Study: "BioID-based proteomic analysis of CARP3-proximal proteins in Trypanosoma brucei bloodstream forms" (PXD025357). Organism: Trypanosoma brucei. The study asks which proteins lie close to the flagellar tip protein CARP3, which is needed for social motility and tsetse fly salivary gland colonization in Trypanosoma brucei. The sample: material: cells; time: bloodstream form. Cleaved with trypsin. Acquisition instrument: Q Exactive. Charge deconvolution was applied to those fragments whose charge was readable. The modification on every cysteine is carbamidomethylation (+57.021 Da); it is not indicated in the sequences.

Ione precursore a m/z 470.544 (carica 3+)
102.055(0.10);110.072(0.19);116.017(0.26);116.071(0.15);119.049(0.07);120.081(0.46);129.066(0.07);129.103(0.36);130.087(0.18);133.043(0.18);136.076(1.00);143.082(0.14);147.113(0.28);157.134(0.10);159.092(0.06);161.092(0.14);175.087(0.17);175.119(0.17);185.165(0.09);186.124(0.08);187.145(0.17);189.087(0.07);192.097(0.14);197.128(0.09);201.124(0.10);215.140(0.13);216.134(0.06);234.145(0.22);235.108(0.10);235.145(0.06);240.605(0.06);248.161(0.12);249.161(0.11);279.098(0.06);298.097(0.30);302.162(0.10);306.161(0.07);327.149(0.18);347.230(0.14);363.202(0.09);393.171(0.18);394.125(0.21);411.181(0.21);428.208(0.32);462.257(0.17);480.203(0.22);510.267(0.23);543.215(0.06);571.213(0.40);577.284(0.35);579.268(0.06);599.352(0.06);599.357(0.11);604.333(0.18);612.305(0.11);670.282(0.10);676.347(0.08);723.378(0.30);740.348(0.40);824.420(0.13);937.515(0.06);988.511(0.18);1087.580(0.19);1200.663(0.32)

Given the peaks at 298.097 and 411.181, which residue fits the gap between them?
The residue matching the gap of 113.084 is leucine or isoleucine (L/I), residue mass 113.084.

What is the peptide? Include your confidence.
#1 HCLCVYDDLSK [very high]

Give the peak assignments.
110.072 -> imm(H), 129.103 -> y1-H2O, 130.087 -> y1-NH3, 133.043 -> imm(C(cam)), 136.076 -> imm(Y), 147.113 -> y1, 216.134 -> y2-H2O, 234.145 -> y2, 298.097 -> b2, 347.230 -> y3, 393.171 -> b3-H2O, 394.125 -> int(YDD), 411.181 -> b3, 462.257 -> y4, 543.215 -> a4, 571.213 -> b4, 577.284 -> y5, 670.282 -> b5, 740.348 -> y6

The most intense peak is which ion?
At m/z 136.076 the ion is imm(Y), which denotes the immonium ion of tyrosine.

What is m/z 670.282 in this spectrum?
Identity of m/z 670.282: b5 - the first 5 residues (HCLCV), charge 1+.

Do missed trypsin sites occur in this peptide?
No site was missed.